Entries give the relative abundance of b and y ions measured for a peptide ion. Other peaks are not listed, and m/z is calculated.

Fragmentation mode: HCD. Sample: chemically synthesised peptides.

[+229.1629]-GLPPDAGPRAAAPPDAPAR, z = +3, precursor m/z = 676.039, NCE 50
  175.119|65.0% y1
  246.156|4.0% y2
  287.192|89.0% b1
  313.666|1.0% y6^2+
  343.209|14.0% y3
  362.193|2.0% y7^2+
  400.276|68.0% b2
  414.246|100.0% y4
  497.328|5.0% b3
  529.273|6.0% y5
  545.814|2.0% b9^2+
  595.325|17.0% y12^2+
  616.851|3.0% b11^2+
  626.326|7.0% y6
  652.370|8.0% b12^2+
  659.355|2.0% y14^2+
  709.408|26.0% b5
  723.378|17.0% y7
  780.445|7.0% b6
  794.416|6.0% y8
  837.467|8.0% b7
  865.453|7.0% y9
  936.490|6.0% y10

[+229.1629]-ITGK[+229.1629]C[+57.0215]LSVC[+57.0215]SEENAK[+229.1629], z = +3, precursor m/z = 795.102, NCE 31
  376.276|50.0% y1
  609.868|50.0% b7^2+
  659.402|50.0% b8^2+
  739.417|50.0% b9^2+
  1021.027|100.0% y14^2+
  1066.504|50.0% y7

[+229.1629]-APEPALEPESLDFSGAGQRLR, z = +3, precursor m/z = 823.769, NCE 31
  175.119|7.0% y1
  288.203|2.0% y2
  301.207|29.0% b1
  379.225|2.0% y7^2+
  422.741|2.0% y8^2+
  496.275|100.0% y9^2+
  527.303|13.0% b3
  553.789|9.0% y10^2+
  610.331|1.0% y11^2+
  653.847|10.0% y12^2+
  695.393|9.0% b5
  757.443|1.0% y7
  766.894|32.0% y14^2+
  808.477|8.0% b6
  831.416|2.0% y15^2+
  844.475|2.0% y8
  887.958|2.0% y16^2+
  937.519|30.0% b7
  972.003|19.0% y18^2+
  991.543|7.0% y9
  1085.050|43.0% y20^2+
  1091.552|3.0% b19^2+
  1106.570|3.0% y10
  1148.095|6.0% b20^2+
  1163.615|4.0% b9
  1250.647|2.0% b10
  1306.686|1.0% y12
  1363.731|1.0% b11
  1478.758|18.0% b12
  1532.782|2.0% y14

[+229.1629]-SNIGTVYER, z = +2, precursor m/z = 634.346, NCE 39
  175.119|100.0% y1
  304.162|7.0% y2
  317.202|20.0% b1
  431.245|36.0% b2
  467.225|7.0% y3
  544.329|20.0% b3
  566.293|5.0% y4
  601.351|24.0% b4
  667.341|5.0% y5
  702.398|61.0% b5
  724.362|25.0% y6
  801.467|42.0% b6
  837.446|11.0% y7
  951.489|14.0% y8
  964.530|15.0% b7
  1093.573|19.0% b8

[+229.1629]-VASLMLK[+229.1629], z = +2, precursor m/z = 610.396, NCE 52
  329.239|100.0% b1
  376.276|47.0% y1
  400.276|74.0% b2
  487.308|99.0% b3
  489.360|20.0% y2
  600.392|29.0% b4
  620.400|10.0% y3
  731.432|7.0% b5
  733.484|2.0% y4
  820.516|2.0% y5
  891.553|2.0% y6

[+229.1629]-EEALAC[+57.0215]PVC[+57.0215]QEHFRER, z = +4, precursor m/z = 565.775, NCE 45
  175.119|31.0% y1
  304.162|6.0% y2
  359.213|17.0% b1
  372.699|5.0% y5^2+
  437.220|2.0% y6^2+
  460.263|15.0% y3
  488.255|66.0% b2
  501.249|2.0% y7^2+
  559.292|100.0% b3
  581.265|10.0% y8^2+
  607.331|2.0% y4
  630.799|8.0% y9^2+
  672.377|62.0% b4
  679.325|21.0% y10^2+
  743.414|24.0% b5
  759.340|2.0% y11^2+
  794.859|1.0% y12^2+
  873.433|2.0% y6
  903.444|2.0% b6
  1001.491|1.0% y7
  1161.522|2.0% y8

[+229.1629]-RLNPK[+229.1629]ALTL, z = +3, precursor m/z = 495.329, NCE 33
  132.102|23.4% y1
  193.639|17.0% b1^2+
  233.150|100.0% y2
  250.181|6.4% b2^2+
  307.203|40.4% b3^2+
  355.729|4.3% b4^2+
  386.271|10.6% b1
  436.294|6.4% y6^2+
  499.355|4.3% b2
  534.358|36.2% b5^2+
  549.858|4.3% y8^2+
  569.877|68.1% b6^2+
  613.398|14.9% b3
  626.419|74.5% b7^2+
  676.943|23.4% b8^2+
  710.451|4.3% b4
  871.581|12.8% y6
  985.624|4.3% y7

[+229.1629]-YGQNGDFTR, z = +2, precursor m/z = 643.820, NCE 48
  175.119|100.0% y1
  276.167|16.0% y2
  393.234|35.0% b1
  423.235|75.0% y3
  450.255|39.0% b2
  538.262|3.0% y4
  578.314|33.0% b3
  709.326|4.0% y6
  749.378|7.0% b5
  864.405|33.0% b6
  894.406|7.0% y8

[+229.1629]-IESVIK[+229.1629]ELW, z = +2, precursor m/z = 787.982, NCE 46
  205.097|3.0% y1
  318.181|3.0% y2
  343.254|33.0% b1
  472.297|52.0% b2
  559.329|100.0% b3
  564.873|10.0% b6^2+
  629.395|11.0% b7^2+
  658.397|67.0% b4
  771.481|40.0% b5
  804.482|16.0% y4
  917.566|9.0% y5
  1103.666|8.0% y7
  1232.709|4.0% y8

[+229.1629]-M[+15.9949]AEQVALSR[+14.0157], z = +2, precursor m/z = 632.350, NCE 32
  189.135|100.0% y1
  276.167|7.0% y2
  377.206|36.0% b1
  389.251|5.0% y3
  448.243|7.0% b2
  460.288|16.0% y4
  559.356|12.0% y5
  577.285|16.0% b3
  687.415|31.0% y6
  705.344|25.0% b4
  804.412|16.0% b5
  816.457|19.0% y7
  875.449|24.0% b6
  887.495|51.0% y8
  988.534|14.0% b7
  1075.566|14.0% b8

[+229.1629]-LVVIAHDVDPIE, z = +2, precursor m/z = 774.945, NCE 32
  261.145|4.0% y2
  343.254|4.0% b1
  358.197|21.0% y3
  431.789|7.0% b6^2+
  442.323|6.0% b2
  473.224|6.0% y4
  489.303|55.0% b7^2+
  538.837|14.0% b8^2+
  541.391|15.0% b3
  596.350|100.0% b9^2+
  644.877|17.0% b10^2+
  654.475|22.0% b4
  701.419|8.0% b11^2+
  725.512|36.0% b5
  824.378|2.0% y7
  862.571|5.0% b6
  977.598|14.0% b7
  1076.667|7.0% b8
  1191.693|29.0% b9

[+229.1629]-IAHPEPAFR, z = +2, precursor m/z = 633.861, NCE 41
  175.119|60.0% y1
  322.187|9.0% y2
  324.705|1.0% b4^2+
  343.254|66.0% b1
  358.690|1.0% y6^2+
  389.226|16.0% b5^2+
  393.224|4.0% y3
  414.291|83.0% b2
  427.219|2.0% y7^2+
  437.753|4.0% b6^2+
  490.277|100.0% y4
  551.350|62.0% b3
  619.320|4.0% y5
  648.403|3.0% b4
  716.373|63.0% y6
  777.446|14.0% b5
  853.432|16.0% y7
  924.469|27.0% y8

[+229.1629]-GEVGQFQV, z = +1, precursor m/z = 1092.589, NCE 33
  246.145|2.0% y2
  287.192|13.0% b1
  393.213|3.0% y3
  416.234|71.0% b2
  515.303|56.0% b3
  572.324|37.0% b4
  700.383|100.0% b5
  847.451|47.0% b6
  975.510|41.0% b7